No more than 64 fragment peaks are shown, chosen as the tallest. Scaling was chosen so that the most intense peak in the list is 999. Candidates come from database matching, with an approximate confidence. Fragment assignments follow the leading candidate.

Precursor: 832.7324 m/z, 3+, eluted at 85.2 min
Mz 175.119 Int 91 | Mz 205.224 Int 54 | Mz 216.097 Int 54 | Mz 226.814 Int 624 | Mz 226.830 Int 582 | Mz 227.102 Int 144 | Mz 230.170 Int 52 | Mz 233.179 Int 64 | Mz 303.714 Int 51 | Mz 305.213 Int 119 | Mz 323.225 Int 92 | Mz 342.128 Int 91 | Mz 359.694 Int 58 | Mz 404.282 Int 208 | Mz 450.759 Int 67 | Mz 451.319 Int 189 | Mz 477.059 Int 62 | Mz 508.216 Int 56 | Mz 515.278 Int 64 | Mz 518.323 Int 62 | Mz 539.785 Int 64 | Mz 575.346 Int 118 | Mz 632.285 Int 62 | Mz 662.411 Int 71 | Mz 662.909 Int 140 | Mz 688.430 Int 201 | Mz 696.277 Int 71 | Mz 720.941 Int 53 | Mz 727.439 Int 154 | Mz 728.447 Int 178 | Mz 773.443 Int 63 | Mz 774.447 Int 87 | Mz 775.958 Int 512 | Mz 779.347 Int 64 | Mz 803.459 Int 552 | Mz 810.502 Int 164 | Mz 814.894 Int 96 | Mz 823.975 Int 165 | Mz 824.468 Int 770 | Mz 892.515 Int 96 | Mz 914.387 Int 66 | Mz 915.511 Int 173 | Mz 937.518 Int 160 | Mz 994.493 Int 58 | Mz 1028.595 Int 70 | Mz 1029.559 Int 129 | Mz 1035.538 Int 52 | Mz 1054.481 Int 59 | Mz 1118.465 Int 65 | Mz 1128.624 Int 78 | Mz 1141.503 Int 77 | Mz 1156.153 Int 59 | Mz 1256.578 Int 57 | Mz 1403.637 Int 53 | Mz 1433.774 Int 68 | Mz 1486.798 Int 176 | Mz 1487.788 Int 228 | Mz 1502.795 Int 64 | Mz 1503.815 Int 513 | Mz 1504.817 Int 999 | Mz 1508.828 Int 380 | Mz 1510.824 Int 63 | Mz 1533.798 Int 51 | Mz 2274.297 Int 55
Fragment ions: 175.119 (y1) | 508.216 (y4) | 696.277 (y6) | 914.387 (y8) | 1118.465 (y10) | 518.323 (b2) | 575.346 (b3) | 688.430 (b4) | 803.459 (b5) | 1029.559 (b7) | 1128.624 (b8) | 632.285 (y6-CH4SO) | 779.347 (y7-CH4SO) | 1054.481 (y10-CH4SO) | 1141.503 (y11-CH4SO) | 1403.637 (y13-CH4SO) | 305.213 (whole tag)
Best hit: [+304.2071]-NVGIDPEVYSGFAFGMGM[+15.9949]ER, likely

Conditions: Proteins were digested with trypsin. These spectra were measured on Orbitrap Fusion Lumos.